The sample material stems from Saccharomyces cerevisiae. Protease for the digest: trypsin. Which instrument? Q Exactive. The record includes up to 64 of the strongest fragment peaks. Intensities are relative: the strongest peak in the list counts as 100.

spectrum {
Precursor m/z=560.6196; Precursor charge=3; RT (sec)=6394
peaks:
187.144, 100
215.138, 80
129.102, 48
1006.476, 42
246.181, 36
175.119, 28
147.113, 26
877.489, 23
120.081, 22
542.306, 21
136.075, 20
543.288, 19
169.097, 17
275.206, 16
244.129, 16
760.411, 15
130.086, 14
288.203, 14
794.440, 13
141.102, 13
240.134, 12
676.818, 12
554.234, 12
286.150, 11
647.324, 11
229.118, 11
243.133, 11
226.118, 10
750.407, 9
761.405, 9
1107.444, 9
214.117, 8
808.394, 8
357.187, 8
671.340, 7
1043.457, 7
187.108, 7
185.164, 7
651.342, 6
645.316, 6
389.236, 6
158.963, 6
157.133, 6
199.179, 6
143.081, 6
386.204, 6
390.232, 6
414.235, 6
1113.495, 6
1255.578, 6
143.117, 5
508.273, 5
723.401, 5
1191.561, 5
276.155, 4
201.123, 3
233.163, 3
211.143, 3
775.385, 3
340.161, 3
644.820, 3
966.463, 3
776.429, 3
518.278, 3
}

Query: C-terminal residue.
Residue: lysine (K).

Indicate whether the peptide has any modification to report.
Yes, it is modified: oxidation on M7.

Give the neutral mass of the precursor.
1678.837 Da. Working: subtract the proton mass 1.00728 from the m/z, then multiply by 3.

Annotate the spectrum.
147.113  y1 +K
246.181  y2 +V
508.273  y4 +FD
671.340  y5 +Y
808.394  y6 +H
966.463  y8 +SA
1113.495  y9 +M(+15.99)
1255.578  y11 +AA
676.818  y12^2 +P
215.138  b2 +TL
129.102  y1-H2O
130.086  y1-NH3
644.820  y12-CH4SO^2
187.144  a2
240.134  int(PAA)
120.081  imm(F)
136.075  imm(Y)

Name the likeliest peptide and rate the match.
TLLPAAM(+15.99)SAHYFDVK, 99%